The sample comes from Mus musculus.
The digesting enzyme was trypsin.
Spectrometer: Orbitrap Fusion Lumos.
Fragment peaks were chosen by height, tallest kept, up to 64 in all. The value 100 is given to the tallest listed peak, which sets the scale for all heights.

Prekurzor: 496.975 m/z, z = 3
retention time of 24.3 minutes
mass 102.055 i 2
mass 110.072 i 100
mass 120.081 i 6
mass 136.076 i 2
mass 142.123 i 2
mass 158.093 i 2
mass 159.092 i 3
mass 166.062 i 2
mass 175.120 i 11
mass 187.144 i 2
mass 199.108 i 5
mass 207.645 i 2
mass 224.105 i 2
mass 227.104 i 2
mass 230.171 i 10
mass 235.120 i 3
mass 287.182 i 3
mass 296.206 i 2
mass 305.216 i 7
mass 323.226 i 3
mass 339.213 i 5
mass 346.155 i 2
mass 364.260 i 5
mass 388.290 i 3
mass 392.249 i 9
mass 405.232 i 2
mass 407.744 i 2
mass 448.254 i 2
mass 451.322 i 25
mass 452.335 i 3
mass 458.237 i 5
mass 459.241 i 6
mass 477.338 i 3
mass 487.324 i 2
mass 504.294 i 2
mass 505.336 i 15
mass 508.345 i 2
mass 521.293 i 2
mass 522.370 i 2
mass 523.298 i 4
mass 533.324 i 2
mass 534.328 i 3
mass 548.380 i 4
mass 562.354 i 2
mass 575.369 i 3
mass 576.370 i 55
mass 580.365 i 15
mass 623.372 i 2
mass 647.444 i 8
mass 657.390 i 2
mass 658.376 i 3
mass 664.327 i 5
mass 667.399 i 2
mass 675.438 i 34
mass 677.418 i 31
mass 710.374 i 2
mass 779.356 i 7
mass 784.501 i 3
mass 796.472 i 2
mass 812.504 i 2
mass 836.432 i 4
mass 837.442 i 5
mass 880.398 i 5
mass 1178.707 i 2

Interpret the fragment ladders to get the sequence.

The neutral mass calculated from the precursor m/z 496.975 and charge 3+ is 1487.903 Da.

Take water plus a proton (19.018) as the start and read the y series from the C-terminus:
y1 451.322: +432.304 = K(+304.21)
y2 580.365: +129.043 = E
y3 677.418: +97.053 = P
From the final y ion to the whole peptide (MH+): 811.49 = a gap (residues unknown)

b fragments, read from the N-terminus, starting with one proton (1.007):
b1 392.249: +391.242 = S with the terminal +304.21
b2 505.336: +113.087 = L/I
b3 576.370: +71.034 = A
b4 675.438: +99.068 = V
b5 812.504: +137.066 = H
Delta mass, final b ion to full peptide (MH+ minus water): 658.40 = a gap (residues unknown)

Assigned peptide [+304.2071]-SIAVHPEK[+304.2071], theoretical mass 1487.896 Da. These steps cannot tell L from I.

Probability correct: 0.99
Peak identities: 102.055 = immonium E | 110.072 = immonium H | 199.108 = PE-CO internal | 227.104 = PE internal | 235.120 = HP internal | 305.216 = intact tag | 339.213 = y3++ | 392.249 = b1 | 407.744 = y4++ | 451.322 = y1 | 477.338 = a2 | 487.324 = b2-H2O | 505.336 = b2 | 548.380 = a3 | 562.354 = y2-H2O | 576.370 = b3 | 580.365 = y2 | 647.444 = a4 | 675.438 = b4 | 677.418 = y3 | 784.501 = a5 | 796.472 = y4-H2O | 812.504 = b5